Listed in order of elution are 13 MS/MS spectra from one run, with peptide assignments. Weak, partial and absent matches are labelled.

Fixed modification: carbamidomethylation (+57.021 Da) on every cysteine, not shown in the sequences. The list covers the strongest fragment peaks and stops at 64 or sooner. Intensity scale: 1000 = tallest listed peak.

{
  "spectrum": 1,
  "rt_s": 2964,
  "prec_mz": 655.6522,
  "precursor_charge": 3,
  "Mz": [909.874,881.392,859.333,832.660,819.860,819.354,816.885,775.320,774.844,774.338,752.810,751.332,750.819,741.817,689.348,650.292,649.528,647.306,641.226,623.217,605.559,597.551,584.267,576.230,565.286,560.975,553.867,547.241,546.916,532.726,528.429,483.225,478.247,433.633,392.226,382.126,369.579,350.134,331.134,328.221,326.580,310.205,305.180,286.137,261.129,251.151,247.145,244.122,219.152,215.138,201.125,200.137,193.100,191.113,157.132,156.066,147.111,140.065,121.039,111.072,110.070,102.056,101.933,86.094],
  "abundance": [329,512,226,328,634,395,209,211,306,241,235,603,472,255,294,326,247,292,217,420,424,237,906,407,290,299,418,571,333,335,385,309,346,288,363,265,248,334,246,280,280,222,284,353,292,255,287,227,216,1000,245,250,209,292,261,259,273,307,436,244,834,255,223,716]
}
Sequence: TLIHGEDDEHS[+27.9949]LDGITGK (35%)
Annotation:
215.14  b2
584.27  y16+++
110.07  H immonium
86.09  L/I immonium
819.86  y15++ isotope
881.39  b8
750.82  y14++
819.35  y15++
286.14  internal LDG
478.25  y9++
774.84  b14++ isotope
305.18  y3
328.22  b3
147.11  y1
102.06  E immonium
741.82  y14-H2O++
201.13  y4-NH3++
774.34  b14++
310.21  b3-H2O

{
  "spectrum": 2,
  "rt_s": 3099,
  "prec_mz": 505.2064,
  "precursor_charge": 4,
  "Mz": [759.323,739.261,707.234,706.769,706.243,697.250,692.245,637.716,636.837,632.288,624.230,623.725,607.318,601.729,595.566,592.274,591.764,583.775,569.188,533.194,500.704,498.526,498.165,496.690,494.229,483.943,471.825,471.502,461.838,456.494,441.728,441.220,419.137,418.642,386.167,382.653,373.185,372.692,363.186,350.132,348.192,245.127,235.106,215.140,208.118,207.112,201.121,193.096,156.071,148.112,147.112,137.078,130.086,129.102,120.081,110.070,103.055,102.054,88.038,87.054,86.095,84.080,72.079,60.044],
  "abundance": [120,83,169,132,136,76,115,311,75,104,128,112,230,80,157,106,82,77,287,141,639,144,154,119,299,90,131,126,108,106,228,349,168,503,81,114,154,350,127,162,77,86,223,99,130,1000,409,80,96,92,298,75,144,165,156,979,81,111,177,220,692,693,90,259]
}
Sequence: SFDIGYDGEDHHIMSEK and a calcium ion in place of two protons (+37.947 Da), position not fixed by the fragments (90%)
Annotation:
207.11  a2
110.07  H immonium
84.08  K-NH3 immonium
86.10  L/I immonium
500.70  p-H2O++++
372.69  y6++
441.22  y7++
637.72  b11++
494.23  y4
147.11  y1
60.04  a1
607.32  y5
235.11  b2
88.04  D immonium
129.10  y1-H2O
350.13  b3
120.08  F immonium
130.09  y1-NH3
706.24  b12++
208.12  a2 isotope
363.19  y3
102.05  E immonium
591.76  y10++
697.25  b12-H2O++

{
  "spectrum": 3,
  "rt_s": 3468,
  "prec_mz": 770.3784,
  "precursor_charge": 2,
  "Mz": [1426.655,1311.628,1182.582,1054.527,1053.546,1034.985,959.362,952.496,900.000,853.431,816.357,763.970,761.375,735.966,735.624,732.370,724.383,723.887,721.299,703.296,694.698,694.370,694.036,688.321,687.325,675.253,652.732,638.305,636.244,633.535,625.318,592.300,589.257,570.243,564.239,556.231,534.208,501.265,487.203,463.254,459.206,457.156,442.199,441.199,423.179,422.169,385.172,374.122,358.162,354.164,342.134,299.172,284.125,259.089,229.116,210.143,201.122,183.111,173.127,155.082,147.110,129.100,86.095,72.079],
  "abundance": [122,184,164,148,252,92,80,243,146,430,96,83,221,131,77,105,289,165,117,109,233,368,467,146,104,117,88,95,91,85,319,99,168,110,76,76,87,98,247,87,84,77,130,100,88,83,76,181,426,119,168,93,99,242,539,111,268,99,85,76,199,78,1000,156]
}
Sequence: IDEETVEVYTS[+27.9949]VK (65%) / IDEETVEVYT[+27.9949]SVK (20%)
Localization is not certain.
Annotation (top candidate):
86.10  L/I immonium
229.12  b2
853.43  y7
358.16  b3
625.32  y5
724.38  y6
201.12  a2
1053.55  y9
487.20  b4
952.50  y8
761.38  p-H2O++
1311.63  y11
374.12  internal DEE
1182.58  y10
72.08  V immonium
1426.66  y12
570.24  b5-H2O
687.33  b6
816.36  b7
459.21  a4

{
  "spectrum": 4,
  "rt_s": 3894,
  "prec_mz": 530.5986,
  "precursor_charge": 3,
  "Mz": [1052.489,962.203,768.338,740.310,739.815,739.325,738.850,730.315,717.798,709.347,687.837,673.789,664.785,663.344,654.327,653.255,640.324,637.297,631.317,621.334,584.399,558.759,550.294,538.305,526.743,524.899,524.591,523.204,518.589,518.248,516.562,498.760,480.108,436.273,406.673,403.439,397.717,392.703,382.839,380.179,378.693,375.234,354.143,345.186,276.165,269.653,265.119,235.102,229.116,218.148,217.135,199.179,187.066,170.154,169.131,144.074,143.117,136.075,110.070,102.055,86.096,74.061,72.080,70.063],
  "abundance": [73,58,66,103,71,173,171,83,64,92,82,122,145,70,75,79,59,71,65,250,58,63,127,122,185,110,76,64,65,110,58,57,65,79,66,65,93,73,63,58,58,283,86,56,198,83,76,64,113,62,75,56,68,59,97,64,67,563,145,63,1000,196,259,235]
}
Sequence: LDTHLT[+27.9949]LDDYVTR (45%) / LDT[+27.9949]HLTLDDYVTR (40%)
Localization is not certain.
Annotation (top candidate):
86.10  L/I immonium
136.08  Y immonium
375.23  y3
72.08  V immonium
276.17  y2
74.06  T immonium
526.74  b9++
738.85  y12++
110.07  H immonium
538.31  y4
229.12  b2
709.35  b6
269.65  y4++
524.59  p-H2O+++
1052.49  b9
768.34  y6

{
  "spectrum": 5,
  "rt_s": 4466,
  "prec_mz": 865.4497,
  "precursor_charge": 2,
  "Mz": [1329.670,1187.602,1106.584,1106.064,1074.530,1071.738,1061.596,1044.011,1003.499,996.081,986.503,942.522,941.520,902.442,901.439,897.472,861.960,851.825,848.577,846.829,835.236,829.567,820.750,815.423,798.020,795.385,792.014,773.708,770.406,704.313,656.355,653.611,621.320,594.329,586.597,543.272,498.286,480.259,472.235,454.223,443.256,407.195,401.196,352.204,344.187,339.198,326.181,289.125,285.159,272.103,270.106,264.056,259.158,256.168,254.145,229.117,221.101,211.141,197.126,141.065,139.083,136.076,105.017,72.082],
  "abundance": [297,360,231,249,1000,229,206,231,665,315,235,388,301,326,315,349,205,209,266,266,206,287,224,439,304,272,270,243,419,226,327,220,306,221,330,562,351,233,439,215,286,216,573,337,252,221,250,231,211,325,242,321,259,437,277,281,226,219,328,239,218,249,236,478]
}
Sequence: ASEIAALATSPDELVS[+27.9949]K (20%) / ASEIAALATS[+27.9949]PDELVSK (15%)
Localization is not certain.
Annotation (top candidate):
1074.53  y10
1003.50  y9
401.20  b4
543.27  b6
72.08  V immonium
472.24  b5
815.42  y7
1187.60  y11
897.47  b10-H2O
656.36  b7
902.44  y8
621.32  y12-NH3++
1329.67  y13
344.19  y3-NH3
270.11  b3-H2O
141.07  b2-H2O
454.22  b5-H2O

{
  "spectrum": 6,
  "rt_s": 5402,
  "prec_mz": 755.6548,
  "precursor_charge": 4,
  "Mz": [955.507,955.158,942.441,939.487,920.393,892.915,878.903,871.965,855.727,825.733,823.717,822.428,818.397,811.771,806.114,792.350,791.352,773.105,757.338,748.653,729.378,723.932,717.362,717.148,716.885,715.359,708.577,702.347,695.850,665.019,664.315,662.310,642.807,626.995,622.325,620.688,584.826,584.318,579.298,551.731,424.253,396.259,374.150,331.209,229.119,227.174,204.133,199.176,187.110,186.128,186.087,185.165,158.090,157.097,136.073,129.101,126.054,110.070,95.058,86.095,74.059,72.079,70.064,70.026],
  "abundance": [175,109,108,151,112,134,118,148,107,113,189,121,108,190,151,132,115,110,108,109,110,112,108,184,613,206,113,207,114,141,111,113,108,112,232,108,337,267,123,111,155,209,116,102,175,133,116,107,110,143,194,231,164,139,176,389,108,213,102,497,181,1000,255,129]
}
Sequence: GVATLYPET[-18.0106]IHIVTLADTGVEKPADLEGK (15%) / GVATLYPE[-18.0106]TIHIVTLADTGVEKPADLEGK (10%) / GVAT[-18.0106]LYPETIHIVTLADTGVEKPADLEGK (10%)
Localization is not certain.
Annotation (top candidate):
72.08  V immonium
86.10  L/I immonium
129.10  a2
70.06  P immonium
622.33  y12++
110.07  H immonium
715.36  y14++
74.06  y1++
136.07  Y immonium
229.12  internal VE
158.09  y3-H2O++
424.25  b5-H2O
939.49  b18++
871.97  y17++
665.02  y19+++
157.10  b2
822.43  y16++
204.13  y2
729.38  y7
187.11  y2-NH3
955.16  y27+++

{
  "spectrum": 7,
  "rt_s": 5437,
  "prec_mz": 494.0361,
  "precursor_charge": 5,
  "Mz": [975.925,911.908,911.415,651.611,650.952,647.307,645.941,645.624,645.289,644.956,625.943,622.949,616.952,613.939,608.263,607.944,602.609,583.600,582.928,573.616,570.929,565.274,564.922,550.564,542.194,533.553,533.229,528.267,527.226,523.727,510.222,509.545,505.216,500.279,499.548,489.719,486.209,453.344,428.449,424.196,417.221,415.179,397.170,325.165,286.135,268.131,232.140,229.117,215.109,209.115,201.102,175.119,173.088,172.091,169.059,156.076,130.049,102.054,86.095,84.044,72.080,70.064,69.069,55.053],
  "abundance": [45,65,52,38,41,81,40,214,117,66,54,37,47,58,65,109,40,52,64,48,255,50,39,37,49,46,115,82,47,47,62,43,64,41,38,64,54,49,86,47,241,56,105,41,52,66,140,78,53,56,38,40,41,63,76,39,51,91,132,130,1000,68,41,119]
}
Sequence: unidentified

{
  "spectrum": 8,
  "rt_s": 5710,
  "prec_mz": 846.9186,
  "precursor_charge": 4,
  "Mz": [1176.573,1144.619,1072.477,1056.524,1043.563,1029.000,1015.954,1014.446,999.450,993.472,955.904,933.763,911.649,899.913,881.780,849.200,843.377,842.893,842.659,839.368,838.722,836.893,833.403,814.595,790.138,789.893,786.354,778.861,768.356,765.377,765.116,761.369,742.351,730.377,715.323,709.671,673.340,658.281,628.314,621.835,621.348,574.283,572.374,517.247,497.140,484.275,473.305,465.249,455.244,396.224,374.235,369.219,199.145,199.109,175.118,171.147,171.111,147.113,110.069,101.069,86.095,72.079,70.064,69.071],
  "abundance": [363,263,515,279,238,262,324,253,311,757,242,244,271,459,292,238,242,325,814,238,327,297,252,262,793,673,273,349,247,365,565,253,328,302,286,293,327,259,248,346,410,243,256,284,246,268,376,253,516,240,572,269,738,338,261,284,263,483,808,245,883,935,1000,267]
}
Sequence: IDVHYNPGHIQAIQAMSTEPTGDWLVVLNK plus a potassium ion in place of a proton (+37.956 Da), site not determined (40%)
Annotation:
70.06  P immonium
72.08  V immonium
86.10  L/I immonium
842.66  p-NH3++++
110.07  H immonium
199.15  internal VV
789.89  y14-H2O++
374.24  y3
765.12  y27++++
1072.48  b19++
147.11  y1
899.91  y16++
621.35  y11++
473.31  y4
1176.57  y21++
199.11  internal PT
742.35  b6
838.72  b23+++
673.34  b12++
881.78  y24+++
715.32  b19+++
517.25  b9++
171.11  internal PT-CO
1144.62  y10
572.37  y5
465.25  b4
628.31  b5

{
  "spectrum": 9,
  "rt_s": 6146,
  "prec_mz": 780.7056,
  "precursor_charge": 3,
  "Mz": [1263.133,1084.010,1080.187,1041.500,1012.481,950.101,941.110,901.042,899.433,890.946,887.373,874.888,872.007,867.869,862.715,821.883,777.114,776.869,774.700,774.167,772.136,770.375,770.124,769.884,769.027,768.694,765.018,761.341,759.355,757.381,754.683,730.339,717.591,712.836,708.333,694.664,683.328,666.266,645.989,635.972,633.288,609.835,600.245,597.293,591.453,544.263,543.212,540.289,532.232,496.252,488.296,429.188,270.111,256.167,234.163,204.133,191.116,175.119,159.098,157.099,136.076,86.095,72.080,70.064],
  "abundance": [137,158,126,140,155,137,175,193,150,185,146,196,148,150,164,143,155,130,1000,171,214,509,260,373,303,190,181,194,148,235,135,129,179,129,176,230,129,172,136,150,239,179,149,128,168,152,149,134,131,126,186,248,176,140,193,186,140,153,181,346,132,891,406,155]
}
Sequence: unknown

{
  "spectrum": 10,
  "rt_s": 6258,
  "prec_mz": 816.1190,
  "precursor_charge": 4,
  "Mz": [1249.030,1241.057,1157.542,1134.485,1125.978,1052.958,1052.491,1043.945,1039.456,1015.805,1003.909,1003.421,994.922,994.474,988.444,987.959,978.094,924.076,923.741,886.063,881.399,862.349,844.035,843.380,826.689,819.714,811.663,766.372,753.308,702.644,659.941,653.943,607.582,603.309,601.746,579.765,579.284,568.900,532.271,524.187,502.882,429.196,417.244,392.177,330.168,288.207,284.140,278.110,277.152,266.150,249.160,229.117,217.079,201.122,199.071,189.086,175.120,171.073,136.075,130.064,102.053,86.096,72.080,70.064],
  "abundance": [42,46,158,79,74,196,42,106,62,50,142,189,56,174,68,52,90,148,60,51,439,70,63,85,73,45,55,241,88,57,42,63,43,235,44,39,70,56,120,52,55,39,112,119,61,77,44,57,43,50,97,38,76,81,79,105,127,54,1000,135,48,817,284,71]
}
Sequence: ESLYNQANQIAHDEAPWVYLDYADELR and a calcium ion in place of two protons (+37.947 Da), position not fixed by the fragments (90%)
Annotation:
136.08  Y immonium
86.10  L/I immonium
881.40  y7
72.08  V immonium
766.37  y6
603.31  y5
1052.96  b18++
1003.42  b17++
994.47  y8
1157.54  y9
924.08  y23+++ isotope
175.12  y1
532.27  y4
417.24  y3
1043.95  b18-H2O++
189.09  a2
249.16  internal LY-CO
978.09  y24+++
753.31  b13-NH3++
201.12  internal SL
199.07  b2-H2O
1134.49  b19++
288.21  y2
217.08  b2
1125.98  b19-NH3++
70.06  P immonium
579.28  y9++
330.17  b3
923.74  y23+++
994.92  b17-NH3++
1015.81  y25+++
102.05  a1
284.14  internal PW
277.15  internal LY
429.20  internal ADEL
229.12  internal LD

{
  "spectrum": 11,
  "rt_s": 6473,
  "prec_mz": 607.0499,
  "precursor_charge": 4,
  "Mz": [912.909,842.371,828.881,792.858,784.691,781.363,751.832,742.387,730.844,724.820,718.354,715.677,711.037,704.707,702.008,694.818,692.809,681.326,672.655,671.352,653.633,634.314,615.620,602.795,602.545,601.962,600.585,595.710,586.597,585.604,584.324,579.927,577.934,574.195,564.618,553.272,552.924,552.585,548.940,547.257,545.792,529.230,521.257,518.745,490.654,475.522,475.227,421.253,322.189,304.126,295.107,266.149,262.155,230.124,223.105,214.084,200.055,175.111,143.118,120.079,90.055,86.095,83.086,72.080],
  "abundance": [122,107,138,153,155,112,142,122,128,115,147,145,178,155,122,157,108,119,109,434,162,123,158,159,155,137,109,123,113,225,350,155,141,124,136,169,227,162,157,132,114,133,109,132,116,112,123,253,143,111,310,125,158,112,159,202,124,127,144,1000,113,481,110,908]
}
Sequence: FM[+15.9949]LVDDKLPELDNVASYVFR with a calcium ion in place of two protons (+37.947 Da); the site is not settled (40%)
Annotation:
120.08  F immonium
72.08  V immonium
86.10  L/I immonium
671.35  y5
584.32  y4
295.11  b2
421.25  y3
602.80  b10++
602.55  p-H2O++++
792.86  b13++
322.19  y2
601.96  y15+++
912.91  b16-NH3++
742.39  y6
842.37  b14++

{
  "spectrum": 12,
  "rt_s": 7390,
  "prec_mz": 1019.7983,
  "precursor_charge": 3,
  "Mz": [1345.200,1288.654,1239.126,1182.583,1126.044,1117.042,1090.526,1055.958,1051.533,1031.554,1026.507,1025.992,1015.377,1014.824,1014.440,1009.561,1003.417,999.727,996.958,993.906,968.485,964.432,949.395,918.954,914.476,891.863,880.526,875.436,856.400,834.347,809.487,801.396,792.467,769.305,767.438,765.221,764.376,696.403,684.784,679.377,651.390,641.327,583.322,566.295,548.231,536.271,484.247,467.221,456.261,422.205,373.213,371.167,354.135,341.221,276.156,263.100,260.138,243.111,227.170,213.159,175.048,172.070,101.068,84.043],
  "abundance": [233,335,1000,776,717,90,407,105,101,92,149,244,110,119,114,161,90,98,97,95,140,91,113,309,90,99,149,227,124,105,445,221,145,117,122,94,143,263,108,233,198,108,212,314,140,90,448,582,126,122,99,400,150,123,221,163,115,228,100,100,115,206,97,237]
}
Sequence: DFLDGLPEALEEYHDMITSNEILQAR and a calcium ion in place of two protons (+37.947 Da), position not fixed by the fragments (35%)
Annotation:
84.04  E-H2O immonium
263.10  b2
764.38  y13++
548.23  b5
834.35  b14++
891.86  b15++
1031.55  y9

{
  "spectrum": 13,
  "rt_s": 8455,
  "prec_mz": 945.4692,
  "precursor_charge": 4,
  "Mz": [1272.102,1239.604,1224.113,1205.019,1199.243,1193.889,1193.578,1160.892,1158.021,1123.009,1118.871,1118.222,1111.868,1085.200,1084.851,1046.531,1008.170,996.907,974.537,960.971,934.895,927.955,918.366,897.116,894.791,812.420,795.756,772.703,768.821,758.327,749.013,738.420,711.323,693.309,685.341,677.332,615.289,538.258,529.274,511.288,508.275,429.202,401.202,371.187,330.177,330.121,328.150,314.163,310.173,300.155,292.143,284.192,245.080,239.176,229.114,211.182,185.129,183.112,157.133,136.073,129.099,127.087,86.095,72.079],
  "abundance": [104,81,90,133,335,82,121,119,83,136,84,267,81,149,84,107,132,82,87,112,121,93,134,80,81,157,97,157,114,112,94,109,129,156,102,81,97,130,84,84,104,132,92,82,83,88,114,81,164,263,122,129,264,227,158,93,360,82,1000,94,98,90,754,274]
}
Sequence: ALDEVNDGFEELKEYIAGQVALIGTNDNPFALYK + a sodium ion in place of a proton (+21.982 Da) (site open) (40%)
Annotation:
157.13  a2
86.10  L/I immonium
185.13  b2
72.08  V immonium
300.16  b3
310.17  y2
429.20  b4
1008.17  y27+++
738.42  y6
1046.53  y28+++
136.07  Y immonium
401.20  a4
1224.11  y22++
1239.60  y11
897.12  y24+++

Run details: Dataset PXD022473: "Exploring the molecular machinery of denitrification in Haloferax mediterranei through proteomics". Organism: Haloferax mediterranei ATCC 33500. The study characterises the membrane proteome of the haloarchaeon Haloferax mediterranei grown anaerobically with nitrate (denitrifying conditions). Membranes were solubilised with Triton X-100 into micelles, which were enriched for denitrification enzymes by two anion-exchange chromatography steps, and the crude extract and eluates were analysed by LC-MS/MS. Recorded for this sample: strain: R-4 (ATCC 33500); material: membrane fraction (detergent micelles); genotype: wild type; treatment: anaerobic with 50 mM nitrate (denitrifying); time: 6 days anaerobic incubation; medium: 20% salt water with 0.5% yeast extract; extract: Triton X-100 solubilised membrane proteins; method: reversed-phase peptide LC, positive ESI QTOF, Auto MS/MS. The protease here was trypsin. For these spectra the fragmentation method was CID.